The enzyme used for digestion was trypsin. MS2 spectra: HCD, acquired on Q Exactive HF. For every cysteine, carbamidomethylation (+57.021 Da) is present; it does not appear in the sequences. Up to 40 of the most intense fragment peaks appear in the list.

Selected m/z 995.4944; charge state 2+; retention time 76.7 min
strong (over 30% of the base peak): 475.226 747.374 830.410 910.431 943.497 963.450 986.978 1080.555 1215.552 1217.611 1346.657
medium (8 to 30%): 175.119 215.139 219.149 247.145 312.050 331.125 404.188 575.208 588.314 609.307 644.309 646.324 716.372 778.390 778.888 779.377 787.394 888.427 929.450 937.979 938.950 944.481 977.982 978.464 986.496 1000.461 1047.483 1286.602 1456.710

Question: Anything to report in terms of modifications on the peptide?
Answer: Negative.

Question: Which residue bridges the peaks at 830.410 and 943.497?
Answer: The gap comes to 113.087. The residue that fits is leucine or isoleucine (L/I), residue mass 113.084.

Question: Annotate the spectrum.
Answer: 404.188 is y3, 475.226 is y4, 588.314 is y5, 716.372 is y6, 830.410 is y7, 943.497 is y8, 1080.555 is y9, 1217.611 is y10, 609.307 is y10²⁺, 1346.657 is y11, 787.394 is y13²⁺, 888.427 is y15²⁺, 938.950 is y16²⁺, 215.139 is b2, 910.431 is b8, 1047.483 is b9, 778.390 is y13-H2O²⁺, 778.888 is y13-NH3²⁺, 986.496 is precursor-H2O²⁺, 986.978 is precursor-NH3²⁺, 331.125 is int(SDQ)

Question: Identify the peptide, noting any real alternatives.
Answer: LTSDQVEHHLNQIANRD
Confidence: 0.99
Other possibilities: none found

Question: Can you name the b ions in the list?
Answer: b2, b8 and b9.

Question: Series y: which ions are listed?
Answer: y3, y4, y5, y6, y7, y8, y9, y10, y11, y13, y15 and y16.

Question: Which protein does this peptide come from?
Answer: Proteasome subunit alpha type-6 (pas-1, O17586, Caenorhabditis elegans), residues 230 to 246.

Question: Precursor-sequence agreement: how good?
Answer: That is an error of +3.9 ppm, since the calculated m/z is 995.4905.